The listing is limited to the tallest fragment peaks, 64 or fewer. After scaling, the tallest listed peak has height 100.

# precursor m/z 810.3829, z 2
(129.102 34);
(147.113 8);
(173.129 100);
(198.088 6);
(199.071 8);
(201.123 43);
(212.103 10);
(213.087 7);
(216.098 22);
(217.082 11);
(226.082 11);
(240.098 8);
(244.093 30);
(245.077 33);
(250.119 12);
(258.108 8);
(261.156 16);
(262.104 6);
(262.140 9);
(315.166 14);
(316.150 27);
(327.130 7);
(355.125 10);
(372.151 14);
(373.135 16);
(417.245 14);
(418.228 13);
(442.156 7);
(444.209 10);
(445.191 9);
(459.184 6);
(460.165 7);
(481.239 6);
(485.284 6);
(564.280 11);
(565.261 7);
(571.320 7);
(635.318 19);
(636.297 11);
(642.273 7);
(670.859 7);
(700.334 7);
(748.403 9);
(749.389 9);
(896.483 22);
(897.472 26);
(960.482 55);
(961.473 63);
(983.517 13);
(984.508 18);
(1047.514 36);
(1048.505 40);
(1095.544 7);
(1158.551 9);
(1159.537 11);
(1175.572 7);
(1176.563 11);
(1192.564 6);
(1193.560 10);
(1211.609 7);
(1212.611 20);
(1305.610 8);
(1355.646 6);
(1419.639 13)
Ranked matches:
  SIDEQSPDIAM[Oxidation]GVNK	99%
Modified residues: oxidation on M11
Chemical formula: C66H110N18O27S
Monoisotopic mass: 1618.7509 Da
Share of listed intensity explained: 48%
Organism: Acetivibrio thermocellus
Cleavage: one end was not made by the enzyme
Interpreted peaks: 129.102: y1-H2O | 147.113: y1 | 173.129: a2 | 201.123: b2 | 261.156: y2 | 316.150: b3 | 355.125: int(DEQ-H2O) | 373.135: int(DEQ) | 417.245: y4 | 445.191: b4 | 460.165: int(DEQS) | 564.280: y5 | 571.320: y6-CH4SO | 635.318: y6 | 642.273: b6-H2O | 748.403: y7 | 896.483: y9-CH4SO | 960.482: y9 | 983.517: y10-CH4SO | 1047.514: y10 | 1158.551: y11-NH3 | 1175.572: y11 | 1355.646: y13-CH4SO | 1419.639: y13

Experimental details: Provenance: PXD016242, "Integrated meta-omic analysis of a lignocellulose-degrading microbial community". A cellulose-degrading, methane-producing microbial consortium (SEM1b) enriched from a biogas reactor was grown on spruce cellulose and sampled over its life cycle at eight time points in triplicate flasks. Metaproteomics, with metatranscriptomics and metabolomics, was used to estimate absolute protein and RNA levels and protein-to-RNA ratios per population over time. Recorded for this sample: organism: SEM1b microbial consortium (Ruminiclostridium thermocellum, Coprothermobacter proteolyticus, Methanothermobacter thermautotrophicus and others); material: cells from culture; medium: spruce cellulose medium; time: 38 h. Digested with trypsin. The mass spectrometer used was Q Exactive, with HCD as the fragmentation method.